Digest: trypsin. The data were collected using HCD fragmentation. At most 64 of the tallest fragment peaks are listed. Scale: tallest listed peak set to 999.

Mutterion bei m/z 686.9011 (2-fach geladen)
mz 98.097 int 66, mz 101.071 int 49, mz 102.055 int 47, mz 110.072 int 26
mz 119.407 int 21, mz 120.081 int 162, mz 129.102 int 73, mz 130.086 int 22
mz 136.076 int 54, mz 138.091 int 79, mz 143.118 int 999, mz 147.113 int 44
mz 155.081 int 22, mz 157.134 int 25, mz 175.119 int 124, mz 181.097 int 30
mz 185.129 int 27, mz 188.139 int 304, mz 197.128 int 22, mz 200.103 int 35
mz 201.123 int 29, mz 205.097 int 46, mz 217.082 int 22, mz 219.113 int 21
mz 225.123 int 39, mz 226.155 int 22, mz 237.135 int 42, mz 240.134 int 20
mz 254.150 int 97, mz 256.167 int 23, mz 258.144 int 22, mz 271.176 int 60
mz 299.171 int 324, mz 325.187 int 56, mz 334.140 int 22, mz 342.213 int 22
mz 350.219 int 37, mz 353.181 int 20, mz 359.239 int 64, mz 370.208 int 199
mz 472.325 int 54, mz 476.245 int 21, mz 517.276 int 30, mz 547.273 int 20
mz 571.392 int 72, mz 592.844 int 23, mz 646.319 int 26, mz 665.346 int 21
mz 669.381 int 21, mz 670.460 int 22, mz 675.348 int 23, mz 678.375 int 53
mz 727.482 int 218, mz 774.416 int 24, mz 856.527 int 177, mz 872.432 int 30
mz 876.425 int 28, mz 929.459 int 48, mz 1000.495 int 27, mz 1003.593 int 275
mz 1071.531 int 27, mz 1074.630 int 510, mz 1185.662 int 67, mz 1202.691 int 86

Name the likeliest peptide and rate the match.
{"(cam)-LQAFEGVVIAIR": "highly likely"}

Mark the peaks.
- imm(Q), 101.071
- imm(E), 102.055
- imm(F), 120.081
- a1, 143.118
- internal-IA-CO, 157.134
- y1, 175.119
- internal-IA, 185.129
- internal-QA, 200.103
- internal-AF, 219.113
- internal-GVV, 256.167
- a2, 271.176
- b2, 299.171
- internal-FEG, 334.140
- a3, 342.213
- b3-NH3, 353.181
- y3, 359.239
- b3, 370.208
- y4, 472.325
- b4, 517.276
- y5, 571.392
- y11-H2O^2+, 592.844
- b5, 646.319
- y6, 670.460
- y7, 727.482
- y8, 856.527
- y9, 1003.593
- y10, 1074.630
- y11-NH3, 1185.662
- y11, 1202.691

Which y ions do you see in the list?
y1, y3, y4, y5, y6, y7, y8, y9, y10 and y11.

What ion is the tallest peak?
Peak at m/z 143.118, assigned a1: the first residue (L), charge 1+, minus CO.

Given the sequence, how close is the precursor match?
Error in ppm: +0.2 (calculated m/z 686.9010).